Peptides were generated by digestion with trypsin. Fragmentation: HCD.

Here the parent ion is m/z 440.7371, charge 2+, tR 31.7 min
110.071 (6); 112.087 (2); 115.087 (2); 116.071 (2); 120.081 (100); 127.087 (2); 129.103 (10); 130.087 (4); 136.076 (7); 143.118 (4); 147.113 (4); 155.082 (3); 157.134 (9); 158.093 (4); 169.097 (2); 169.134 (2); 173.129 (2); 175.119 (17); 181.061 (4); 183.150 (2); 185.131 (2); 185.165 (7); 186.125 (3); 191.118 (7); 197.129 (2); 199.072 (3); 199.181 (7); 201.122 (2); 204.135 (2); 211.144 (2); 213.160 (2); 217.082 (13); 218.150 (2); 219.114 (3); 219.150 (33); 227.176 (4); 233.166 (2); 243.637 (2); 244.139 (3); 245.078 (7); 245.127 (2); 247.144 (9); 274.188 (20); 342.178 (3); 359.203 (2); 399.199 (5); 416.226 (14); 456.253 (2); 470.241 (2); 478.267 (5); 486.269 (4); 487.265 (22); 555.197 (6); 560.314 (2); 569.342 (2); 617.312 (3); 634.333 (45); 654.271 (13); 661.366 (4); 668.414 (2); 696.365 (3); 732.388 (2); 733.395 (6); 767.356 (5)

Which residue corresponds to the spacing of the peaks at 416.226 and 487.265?
gap=71.039; residue=alanine (A); residue mass=71.037

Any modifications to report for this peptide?
No, nothing to report.

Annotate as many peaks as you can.
| m/z | ion |
|---|---|
| 112.087 | immonium R-NH3 |
| 120.081 | immonium F |
| 127.087 | int GP-CO |
| 155.082 | int GP |
| 158.093 | y1-NH3 |
| 175.119 | y1 |
| 191.118 | int FA-CO |
| 219.114 | int FA |
| 219.150 | a2 |
| 244.139 | y5^2+ |
| 245.127 | y2-NH3 |
| 247.144 | b2 |
| 342.178 | y3-NH3 |
| 359.203 | y3 |
| 399.199 | y4-NH3 |
| 416.226 | y4 |
| 470.241 | y5-NH3 |
| 487.265 | y5 |
| 617.312 | y6-NH3 |
| 634.333 | y6 |
| 733.395 | y7 |

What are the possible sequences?
FVFAGPSR
Match confidence: 0.99

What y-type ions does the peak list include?
y1, y3, y4, y5, y6 and y7.